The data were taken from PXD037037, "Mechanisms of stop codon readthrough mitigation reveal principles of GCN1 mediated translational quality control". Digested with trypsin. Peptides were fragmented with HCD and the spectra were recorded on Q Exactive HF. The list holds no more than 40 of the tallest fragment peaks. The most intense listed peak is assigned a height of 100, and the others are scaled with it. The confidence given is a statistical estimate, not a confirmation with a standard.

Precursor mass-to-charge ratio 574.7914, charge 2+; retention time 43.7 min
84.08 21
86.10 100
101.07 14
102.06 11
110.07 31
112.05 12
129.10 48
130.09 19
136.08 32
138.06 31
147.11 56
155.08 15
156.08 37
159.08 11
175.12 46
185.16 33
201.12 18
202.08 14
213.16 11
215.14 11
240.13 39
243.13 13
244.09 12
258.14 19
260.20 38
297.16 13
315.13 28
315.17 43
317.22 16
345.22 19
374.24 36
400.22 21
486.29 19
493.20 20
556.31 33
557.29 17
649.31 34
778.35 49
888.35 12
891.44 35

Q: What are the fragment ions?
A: Imm-L/I 86.10 | Imm-E 102.06 | b2 159.08 | y1 175.12 | b3-H2O 240.13 | b3 258.14 | y6 649.31 | y7 778.35 | y8 891.44

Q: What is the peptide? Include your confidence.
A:
1. ASVIETC[Carbamidomethyl]AAAR [99%]

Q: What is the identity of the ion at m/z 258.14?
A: Ion b3 is the peak at m/z 258.14: the first 3 residues (ASV), charge 1+.

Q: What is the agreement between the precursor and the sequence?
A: The m/z calculates to 574.7901, so the error is +2.3 ppm.